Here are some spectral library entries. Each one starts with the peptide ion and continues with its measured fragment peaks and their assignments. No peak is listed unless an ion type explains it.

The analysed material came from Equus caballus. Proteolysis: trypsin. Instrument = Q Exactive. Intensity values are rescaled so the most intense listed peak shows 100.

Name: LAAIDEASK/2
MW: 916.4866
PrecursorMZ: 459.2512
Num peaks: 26
130.087 17 y1-NH3
143.082 5 AA internal
147.113 30 y1
157.134 100 a2
159.077 4 AS internal
185.129 72 b2
201.124 4 ID-CO internal
216.135 9 y2-H2O
217.082 5 DE-CO internal
229.119 9 ID internal
234.145 28 y2
245.077 18 DE internal
256.166 11 b3
300.155 10 AID internal
305.182 27 y3
316.114 20 DEA internal
358.161 4 IDE internal
371.194 2 AAID internal
416.214 8 y4-H2O
429.198 10 AIDE internal
434.225 18 y4
531.242 3 y5-H2O
549.252 26 y5
662.336 15 y6
733.373 37 y7
804.410 18 y8
Conf.: 99%

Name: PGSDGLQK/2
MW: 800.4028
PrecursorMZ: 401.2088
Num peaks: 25
130.086 100 y1-NH3
143.118 18 GL-CO internal
145.061 12 GS internal
147.113 73 y1
155.082 98 b2
171.113 14 GL internal
224.102 10 b3-H2O
242.114 34 b3
257.161 44 y2-H2O
258.145 82 y2-NH3
260.088 30 GSD internal
275.171 36 y2
317.109 16 GSDG internal
339.129 17 b4-H2O
357.141 31 b4
396.152 18 b5-H2O
414.162 23 b5
428.251 13 y4-NH3
445.277 38 y4
499.252 48 a6
509.237 11 b6-H2O
527.248 11 b6
560.302 14 y5
647.336 17 y6
704.358 74 y7
Conf.: 99%